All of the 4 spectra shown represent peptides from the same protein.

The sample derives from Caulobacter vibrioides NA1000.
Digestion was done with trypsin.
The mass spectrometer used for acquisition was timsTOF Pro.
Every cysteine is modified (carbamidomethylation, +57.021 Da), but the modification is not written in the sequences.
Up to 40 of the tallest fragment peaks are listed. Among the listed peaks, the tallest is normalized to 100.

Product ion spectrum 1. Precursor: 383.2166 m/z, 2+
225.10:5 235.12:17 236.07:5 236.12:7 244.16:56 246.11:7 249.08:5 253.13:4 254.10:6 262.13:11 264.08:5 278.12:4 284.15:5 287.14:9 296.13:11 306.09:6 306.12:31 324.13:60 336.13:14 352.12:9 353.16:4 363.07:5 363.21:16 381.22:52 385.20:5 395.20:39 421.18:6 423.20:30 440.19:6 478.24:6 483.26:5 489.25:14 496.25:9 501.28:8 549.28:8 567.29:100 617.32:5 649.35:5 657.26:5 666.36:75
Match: VVADHPK, 0.99
What each peak is:
y5: 567.29
y6: 666.36
int(ADH): 324.13
y2: 244.16
y3: 381.22
int(VADH): 423.20
int(HP): 235.12
y3-H2O: 363.21
y4: 496.25
y5-H2O: 549.28
int(ADHP): 421.18
y4-H2O: 478.24
y5²⁺: 284.15

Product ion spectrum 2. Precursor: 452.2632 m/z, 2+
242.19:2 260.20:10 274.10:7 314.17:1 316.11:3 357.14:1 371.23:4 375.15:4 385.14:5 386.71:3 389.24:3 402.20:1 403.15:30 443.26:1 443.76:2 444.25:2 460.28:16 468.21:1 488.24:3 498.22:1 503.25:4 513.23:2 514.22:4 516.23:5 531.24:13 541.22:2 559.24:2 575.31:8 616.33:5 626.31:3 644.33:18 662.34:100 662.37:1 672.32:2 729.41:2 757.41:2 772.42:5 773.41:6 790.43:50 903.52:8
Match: IKSDAEIK, 0.99
What each peak is:
y6: 662.34
y7: 790.43
int(SDAE): 403.15
b6: 644.33
y4: 460.28
y2: 260.20
y5: 575.31
precursor: 903.52
int(SDA): 274.10
y7-NH3: 773.41
y7-H2O: 772.42
a6: 616.33
y3-H2O: 371.23
y3: 389.24
b6-H2O: 626.31
int(DAE): 316.11
b7: 757.41
b4: 444.25
b2: 242.19
a7: 729.41
int(KSDA): 402.20
int(AEI): 314.17
precursor-H2O²⁺: 443.26

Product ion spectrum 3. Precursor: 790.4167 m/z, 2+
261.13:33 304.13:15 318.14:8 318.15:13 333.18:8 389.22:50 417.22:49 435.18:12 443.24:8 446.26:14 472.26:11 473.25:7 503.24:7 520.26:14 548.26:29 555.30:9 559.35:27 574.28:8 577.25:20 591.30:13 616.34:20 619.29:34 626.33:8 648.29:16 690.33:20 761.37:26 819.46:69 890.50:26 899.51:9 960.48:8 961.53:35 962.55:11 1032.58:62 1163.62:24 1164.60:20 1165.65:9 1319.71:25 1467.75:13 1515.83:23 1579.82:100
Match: LM[Oxidation]GVMAAAPYLLEGK, 0.99
What each peak is:
precursor: 1579.82
y7: 819.46
y10: 1032.58
a4: 389.22
b4: 417.22
y9: 961.53
b6: 619.29
b2: 261.13
b5: 548.26
y5: 559.35
y8: 890.50
b8: 761.37
y13: 1319.71
y11: 1163.62
int(PYLLE): 616.34
b7: 690.33
a5: 520.26
y4: 446.26
a6: 591.30
b3: 318.15
int(M[Oxidation]GVM): 435.18
y9-H2O²⁺: 472.26
b6-CH4SO: 555.30
y3: 333.18
b7-CH4SO: 626.33

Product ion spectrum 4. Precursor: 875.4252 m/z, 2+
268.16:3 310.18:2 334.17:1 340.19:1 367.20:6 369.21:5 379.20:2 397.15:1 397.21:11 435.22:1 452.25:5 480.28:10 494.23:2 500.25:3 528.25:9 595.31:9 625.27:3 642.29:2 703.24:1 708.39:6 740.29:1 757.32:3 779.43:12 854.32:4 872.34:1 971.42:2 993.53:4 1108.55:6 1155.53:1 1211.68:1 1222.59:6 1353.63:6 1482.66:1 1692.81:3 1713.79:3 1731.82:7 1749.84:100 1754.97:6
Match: GPLEMNDDVALDLGYK, 0.99
What each peak is:
precursor: 1749.84
y7: 779.43
b4: 397.21
y4: 480.28
b5: 528.25
y5: 595.31
y10: 1108.55
y12: 1353.63
y6: 708.39
y3: 367.20
y11: 1222.59
a4: 369.21
y9: 993.53
y15: 1692.81
a5: 500.25
b3: 268.16
b7: 757.32
b6-NH3: 625.27
b6: 642.29
b9: 971.42
b4-H2O: 379.20
y2: 310.18
b8: 872.34
b11: 1155.53
b7-NH3: 740.29
int(PLE): 340.19
y13: 1482.66
int(LGY): 334.17

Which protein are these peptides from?
Multifunctional fatty acid oxidation complex subunit alpha FadJ (CCNA_00074, A0A0H3C4F3).

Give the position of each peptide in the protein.
IKSDAEIK (43-50), VVADHPK (135-141), LMGVMAAAPYLLEGK (166-180), GPLEMNDDVALDLGYK (545-560).

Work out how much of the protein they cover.
Coverage by residue: 46 of 733 (6%).